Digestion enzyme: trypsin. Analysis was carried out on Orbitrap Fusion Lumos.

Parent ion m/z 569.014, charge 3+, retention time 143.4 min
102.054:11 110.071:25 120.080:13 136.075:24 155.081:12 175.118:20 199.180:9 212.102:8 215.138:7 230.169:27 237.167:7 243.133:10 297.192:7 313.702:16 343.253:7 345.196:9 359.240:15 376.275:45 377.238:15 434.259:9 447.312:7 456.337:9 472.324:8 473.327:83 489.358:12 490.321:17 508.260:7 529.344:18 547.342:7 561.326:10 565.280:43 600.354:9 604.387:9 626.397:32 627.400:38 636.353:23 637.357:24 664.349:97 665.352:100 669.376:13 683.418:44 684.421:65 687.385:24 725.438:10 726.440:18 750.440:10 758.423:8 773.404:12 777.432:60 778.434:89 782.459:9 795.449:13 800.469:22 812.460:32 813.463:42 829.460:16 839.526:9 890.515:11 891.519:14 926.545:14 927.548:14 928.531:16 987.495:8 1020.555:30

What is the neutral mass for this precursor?
Mass (neutral) 1704.020 Da, computed as (m/z − 1.00728) × 3.

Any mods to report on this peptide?
Yes, it carries a TMT 6/10/11-plex tag on the N-terminus and a TMT 6/10/11-plex tag on K12.

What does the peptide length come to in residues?
The peptide has 12 residues.

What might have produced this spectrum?
1. [+229.1629]-DALASIYGVIPK[+229.1629] - 99%

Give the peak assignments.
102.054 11 n/a
110.071 25 n/a
120.080 13 n/a
136.075 24 imm Y
155.081 12 n/a
175.118 20 n/a
199.180 9 n/a
212.102 8 n/a
215.138 7 n/a
230.169 27 tag ion
237.167 7 y2(2+)
243.133 10 n/a
297.192 7 n/a
313.702 16 n/a
343.253 7 n/a
345.196 9 b1
359.240 15 n/a
376.275 45 y1
377.238 15 n/a
434.259 9 n/a
447.312 7 n/a
456.337 9 n/a
472.324 8 n/a
473.327 83 y2
489.358 12 n/a
490.321 17 n/a
508.260 7 n/a
529.344 18 n/a
547.342 7 n/a
561.326 10 n/a
565.280 43 n/a
600.354 9 b4
604.387 9 n/a
626.397 32 n/a
627.400 38 n/a
636.353 23 n/a
637.357 24 n/a
664.349 97 n/a
665.352 100 n/a
669.376 13 b5-H2O
683.418 44 n/a
684.421 65 n/a
687.385 24 b5
725.438 10 n/a
726.440 18 n/a
750.440 10 n/a
758.423 8 n/a
773.404 12 n/a
777.432 60 n/a
778.434 89 n/a
782.459 9 b6-H2O
795.449 13 n/a
800.469 22 b6
812.460 32 n/a
813.463 42 n/a
829.460 16 n/a
839.526 9 n/a
890.515 11 n/a
891.519 14 n/a
926.545 14 n/a
927.548 14 n/a
928.531 16 n/a
987.495 8 n/a
1020.555 30 b8